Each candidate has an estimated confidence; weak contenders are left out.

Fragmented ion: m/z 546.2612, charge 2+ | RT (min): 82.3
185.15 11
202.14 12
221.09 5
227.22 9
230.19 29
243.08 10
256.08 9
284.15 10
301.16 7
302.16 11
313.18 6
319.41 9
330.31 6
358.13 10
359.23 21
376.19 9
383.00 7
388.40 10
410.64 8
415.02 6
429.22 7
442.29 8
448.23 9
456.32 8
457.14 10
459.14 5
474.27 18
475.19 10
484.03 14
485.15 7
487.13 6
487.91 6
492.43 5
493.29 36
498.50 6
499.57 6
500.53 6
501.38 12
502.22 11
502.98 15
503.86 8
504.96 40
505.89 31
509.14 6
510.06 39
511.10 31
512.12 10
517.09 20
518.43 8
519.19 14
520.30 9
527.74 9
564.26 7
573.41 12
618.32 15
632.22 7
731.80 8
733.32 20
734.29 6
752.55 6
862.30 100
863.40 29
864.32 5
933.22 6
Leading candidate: [+57.0215]-TAEDVAETAK (0.80) / something else (0.20)
Observed mass: 1090.508 Da
Annotation: 862.30 y8; 863.40 y8 isotope; 230.19 b2; 359.23 b3; 733.32 y7; 474.27 b4; 618.32 y6; 519.19 y5; 202.14 a2; 501.38 y5-H2O; 573.41 b5; 302.16 y3-NH3; 319.41 y3; 448.23 y4; 456.32 b4-H2O; 734.29 y7 isotope

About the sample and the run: Species of origin: Pseudomonas putida KT2440. Recorded for this sample: strain: KT2440; material: soluble cell lysate, Ni-Sepharose eluate; treatment: His6-PhaF bait pull-down; medium: M63 nitrogen-limited minimal medium with 15 mM sodium octanoate; time: 24 hours; extract: Ni-Sepharose affinity elution. Protease for the digest: trypsin. Instrument used: LTQ Orbitrap Velos. Fragmentation used: CID. Expect fragment mass errors of up to 0.5 m/z.